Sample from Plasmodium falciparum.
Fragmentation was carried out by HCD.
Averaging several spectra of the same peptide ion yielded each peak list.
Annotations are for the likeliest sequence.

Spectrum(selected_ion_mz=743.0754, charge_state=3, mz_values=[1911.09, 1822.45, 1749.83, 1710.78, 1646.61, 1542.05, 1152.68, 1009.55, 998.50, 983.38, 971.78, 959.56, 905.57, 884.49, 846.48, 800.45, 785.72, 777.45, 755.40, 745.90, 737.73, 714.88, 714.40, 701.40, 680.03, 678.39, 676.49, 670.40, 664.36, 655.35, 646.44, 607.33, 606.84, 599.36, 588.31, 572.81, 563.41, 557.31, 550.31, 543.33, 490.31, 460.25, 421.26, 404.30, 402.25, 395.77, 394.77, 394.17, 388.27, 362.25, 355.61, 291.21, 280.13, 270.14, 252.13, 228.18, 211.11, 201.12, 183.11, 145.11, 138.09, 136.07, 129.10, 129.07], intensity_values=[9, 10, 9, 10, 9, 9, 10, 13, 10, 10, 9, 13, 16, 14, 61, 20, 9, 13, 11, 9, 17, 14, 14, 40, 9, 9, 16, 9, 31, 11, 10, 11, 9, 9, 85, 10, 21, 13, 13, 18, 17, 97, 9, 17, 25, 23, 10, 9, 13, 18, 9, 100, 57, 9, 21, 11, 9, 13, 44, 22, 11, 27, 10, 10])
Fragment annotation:
y1	291.21
y2	563.41
y3	676.49
y4^2+	395.77
y5	905.57
y7^2+	606.84
y12^2+	884.49
b3	460.25
b4	588.31
b5	701.40
b6	800.45
y8-17^2+	655.35
y10-17^2+	755.40
tag ion	145.11
y7^2+ isotope	607.33
Best match: [+144.1021]-SIDQIVTNFC[+57.0215]DNLK[+144.1021]K[+144.1021]
How sure: 99%
Close rivals: none found
PTMs: an iTRAQ 4-plex tag on the N-terminus, carbamidomethylation on C10, an iTRAQ 4-plex tag on K14 and an iTRAQ 4-plex tag on K15 | Formula: C89[13C]9H163N24[15N]3O29S | Bonds covered: 10 of 14